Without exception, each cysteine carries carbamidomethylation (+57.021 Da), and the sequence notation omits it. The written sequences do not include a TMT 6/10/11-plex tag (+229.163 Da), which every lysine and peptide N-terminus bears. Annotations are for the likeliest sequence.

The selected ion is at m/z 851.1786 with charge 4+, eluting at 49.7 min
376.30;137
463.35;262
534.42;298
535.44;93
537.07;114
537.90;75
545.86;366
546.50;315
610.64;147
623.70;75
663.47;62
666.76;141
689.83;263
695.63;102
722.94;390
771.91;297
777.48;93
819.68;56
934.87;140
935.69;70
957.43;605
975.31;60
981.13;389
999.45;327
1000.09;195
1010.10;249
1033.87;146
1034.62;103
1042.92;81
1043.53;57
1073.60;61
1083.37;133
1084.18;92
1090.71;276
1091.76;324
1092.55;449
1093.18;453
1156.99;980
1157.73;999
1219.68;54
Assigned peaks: [(376.30, "y1"), (463.35, "y2"), (534.42, "y3"), (663.47, "y4"), (777.48, "y5"), (1090.71, "y8"), (545.86, "y8²⁺"), (1219.68, "y9"), (610.64, "y9²⁺"), (934.87, "b14²⁺"), (623.70, "b14³⁺"), (999.45, "b15²⁺"), (666.76, "b15³⁺"), (1042.92, "b16²⁺"), (695.63, "b16³⁺"), (1092.55, "b17²⁺"), (1156.99, "b18²⁺"), (1073.60, "y8-NH3"), (1083.37, "b17-H2O²⁺"), (535.44, "y3 M+1")]
Match: HVIADQEVM(ox)ETNRVESVEPSENEASK (90%)
Modifications: oxidation on M9
Chemical formula: C136[13C]8H235N37[15N]2O53S
Explained intensity: 45%
Backbone bonds with an ion: 10 of 25
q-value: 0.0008
From protein: Pinin (PNN, Q9H307)
Organism: Homo sapiens
Neutral mass: 3400.685 Da

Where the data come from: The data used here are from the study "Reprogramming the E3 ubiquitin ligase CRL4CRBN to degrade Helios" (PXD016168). Taxon: Homo sapiens. Sample conditions: run type: fraction series; strain: Jurkat; material: cells; health: T-cell acute lymphoblastic leukemia cell line; time: 4 hours; tmt channels: vehicle (DMSO) x3, ALV1 1 µM, ALV2 1 µM; fraction: 16. Enzyme: trypsin. The instrument in this experiment was Orbitrap Fusion Lumos; ions were fragmented by CID. Low-resolution MS/MS; allow 0.5 m/z on fragment masses.